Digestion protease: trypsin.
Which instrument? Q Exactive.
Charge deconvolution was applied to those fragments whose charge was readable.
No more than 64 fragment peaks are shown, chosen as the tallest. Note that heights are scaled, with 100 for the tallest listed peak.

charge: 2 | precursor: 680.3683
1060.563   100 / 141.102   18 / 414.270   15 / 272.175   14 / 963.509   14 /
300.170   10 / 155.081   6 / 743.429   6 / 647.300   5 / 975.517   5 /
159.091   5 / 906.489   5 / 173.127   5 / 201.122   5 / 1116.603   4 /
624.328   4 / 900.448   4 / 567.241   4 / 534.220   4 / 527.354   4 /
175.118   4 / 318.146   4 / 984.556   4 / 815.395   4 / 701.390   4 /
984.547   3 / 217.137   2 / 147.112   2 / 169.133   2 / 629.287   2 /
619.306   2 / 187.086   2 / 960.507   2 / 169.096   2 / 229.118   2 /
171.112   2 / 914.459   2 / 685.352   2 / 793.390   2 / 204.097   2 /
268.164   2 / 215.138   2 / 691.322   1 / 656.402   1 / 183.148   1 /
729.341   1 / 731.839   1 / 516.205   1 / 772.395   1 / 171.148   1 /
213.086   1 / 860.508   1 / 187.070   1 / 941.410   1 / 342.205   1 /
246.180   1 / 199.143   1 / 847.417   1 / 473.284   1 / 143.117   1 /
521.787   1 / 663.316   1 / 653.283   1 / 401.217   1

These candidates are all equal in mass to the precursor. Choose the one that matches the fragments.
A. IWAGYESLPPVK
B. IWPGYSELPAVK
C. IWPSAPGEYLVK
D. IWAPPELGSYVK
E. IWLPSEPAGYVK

B, peptide IWPGYSELPAVK. Number of matched b and y ions: 4 for A, 10 for B, 5 for C, 4 for D and 4 for E.

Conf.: firm
Marked peaks: {"147.112": "y1", "246.180": "y2", "414.270": "y4", "527.354": "y5", "656.402": "y6", "743.429": "y7", "906.489": "y8", "963.509": "y9", "1060.563": "y10", "300.170": "b2", "272.175": "a2", "141.102": "int. PA-CO", "143.117": "int. AV-CO", "155.081": "int. PG", "169.096": "int. PA", "171.112": "int. AV", "268.164": "int. PAV", "318.146": "int. PGY", "534.220": "int. PGYSE", "647.300": "int. PGYSEL", "159.091": "immonium W"}